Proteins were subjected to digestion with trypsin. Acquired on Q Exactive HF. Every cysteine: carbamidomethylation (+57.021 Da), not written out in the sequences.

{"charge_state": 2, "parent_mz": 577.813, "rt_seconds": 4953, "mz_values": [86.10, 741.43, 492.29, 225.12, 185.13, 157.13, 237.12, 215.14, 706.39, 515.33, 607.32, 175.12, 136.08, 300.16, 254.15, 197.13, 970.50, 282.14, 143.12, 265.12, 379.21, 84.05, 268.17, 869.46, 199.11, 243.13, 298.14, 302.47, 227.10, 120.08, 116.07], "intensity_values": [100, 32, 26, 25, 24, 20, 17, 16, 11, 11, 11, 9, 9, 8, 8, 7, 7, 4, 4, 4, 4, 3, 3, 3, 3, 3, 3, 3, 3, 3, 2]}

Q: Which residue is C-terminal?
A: R = arginine.

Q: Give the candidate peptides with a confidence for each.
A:
1) IATYVDLGFR, 99%

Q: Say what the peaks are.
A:
- 175.12: y1 +R
- 379.21: y3 +GF
- 492.29: y4 +L
- 607.32: y5 +D
- 706.39: y6 +V
- 970.50: y8 +TY
- 185.13: b2 +IA
- 268.17: b3-H2O
- 157.13: a2
- 237.12: internal-TY-CO
- 265.12: internal-TY
- 86.10: L/I immonium
- 120.08: F immonium
- 136.08: Y immonium